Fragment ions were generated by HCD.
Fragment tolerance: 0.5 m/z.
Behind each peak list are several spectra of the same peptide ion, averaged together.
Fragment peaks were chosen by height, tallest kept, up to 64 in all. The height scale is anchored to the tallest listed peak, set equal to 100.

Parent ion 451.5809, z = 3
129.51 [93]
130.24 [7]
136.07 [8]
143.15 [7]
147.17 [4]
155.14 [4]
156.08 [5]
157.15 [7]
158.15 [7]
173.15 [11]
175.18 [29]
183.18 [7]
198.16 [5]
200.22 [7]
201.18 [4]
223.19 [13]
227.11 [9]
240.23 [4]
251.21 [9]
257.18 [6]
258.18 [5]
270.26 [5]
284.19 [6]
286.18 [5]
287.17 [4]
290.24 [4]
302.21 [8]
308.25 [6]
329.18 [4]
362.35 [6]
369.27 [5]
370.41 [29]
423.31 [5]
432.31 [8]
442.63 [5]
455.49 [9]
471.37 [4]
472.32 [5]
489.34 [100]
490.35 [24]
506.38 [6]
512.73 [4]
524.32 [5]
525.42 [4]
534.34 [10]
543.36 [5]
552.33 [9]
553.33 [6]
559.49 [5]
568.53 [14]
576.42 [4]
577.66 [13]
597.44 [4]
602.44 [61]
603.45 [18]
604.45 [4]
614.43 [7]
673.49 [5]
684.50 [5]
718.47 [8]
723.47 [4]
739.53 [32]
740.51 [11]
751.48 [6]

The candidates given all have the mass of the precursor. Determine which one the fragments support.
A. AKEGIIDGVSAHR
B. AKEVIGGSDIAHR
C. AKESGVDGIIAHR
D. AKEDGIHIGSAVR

Answer: D

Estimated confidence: 99%
Fragment annotation:
* 157.15 = y1-H2O
* 158.15 = y1-NH3
* 173.15 = y3^2
* 175.18 = y1
* 183.18 = b2-NH3
* 200.22 = b2
* 251.21 = b5^2 or b7^3
* 257.18 = y2-NH3
* 329.18 = b3
* 370.41 = y7^2
* 432.31 = y4
* 455.49 = y9^2
* 471.37 = y5-H2O
* 472.32 = y5-NH3
* 489.34 = y5
* 490.35 = y5 M+1
* 568.53 = y11-H2O^2
* 577.66 = y11^2
* 602.44 = y6
* 603.45 = y6 M+1
* 614.43 = b6
* 739.53 = y7
* 740.51 = y7 M+1
* 751.48 = b7